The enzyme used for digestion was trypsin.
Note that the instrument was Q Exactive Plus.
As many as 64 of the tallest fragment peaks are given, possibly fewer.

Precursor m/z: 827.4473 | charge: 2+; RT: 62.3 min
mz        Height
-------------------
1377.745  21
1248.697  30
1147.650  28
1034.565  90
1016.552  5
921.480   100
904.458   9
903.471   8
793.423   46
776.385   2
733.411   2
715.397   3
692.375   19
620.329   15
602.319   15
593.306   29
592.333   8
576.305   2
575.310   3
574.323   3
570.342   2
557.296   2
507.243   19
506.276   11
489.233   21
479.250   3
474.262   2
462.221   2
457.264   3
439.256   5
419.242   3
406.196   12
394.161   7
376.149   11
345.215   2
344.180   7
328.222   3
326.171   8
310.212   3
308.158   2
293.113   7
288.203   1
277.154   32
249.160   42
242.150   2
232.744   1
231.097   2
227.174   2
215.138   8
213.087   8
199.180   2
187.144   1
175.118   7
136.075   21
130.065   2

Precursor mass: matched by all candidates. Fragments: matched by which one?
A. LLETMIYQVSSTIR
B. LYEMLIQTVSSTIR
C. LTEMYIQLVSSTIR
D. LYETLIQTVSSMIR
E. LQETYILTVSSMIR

D fits best. Matched b and y ions by option: 4 for A, 6 for B, 4 for C, 18 for D and 8 for E.

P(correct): 99%
Peak annotations: 175.118 [y1] | 288.203 [y2] | 419.242 [y3] | 506.276 [y4] | 593.306 [y5] | 692.375 [y6] | 793.423 [y7] | 921.480 [y8] | 1034.565 [y9] | 1147.650 [y10] | 574.323 [y10²⁺] | 1248.697 [y11] | 1377.745 [y12] | 277.154 [b2] | 406.196 [b3] | 507.243 [b4] | 620.329 [b5] | 733.411 [b6] | 903.471 [y8-H2O] | 904.458 [y8-NH3] | 1016.552 [y9-H2O] | 489.233 [b4-H2O] | 602.319 [b5-H2O] | 715.397 [b6-H2O] | 249.160 [a2] | 479.250 [a4] | 592.333 [a5] | 187.144 [internal-TL-CO] | 199.180 [internal-LI-CO] | 213.087 [internal-ET-H2O] | 215.138 [internal-TL] | 227.174 [internal-LI] | 231.097 [internal-ET] | 242.150 [internal-IQ] | 293.113 [internal-YE] | 310.212 [internal-TLI-H2O] | 326.171 [internal-ETL-H2O] | 328.222 [internal-TLI] | 344.180 [internal-ETL] | 376.149 [internal-YET-H2O] | 394.161 [internal-YET] | 457.264 [internal-ETLI] | 136.075 [imm. Y]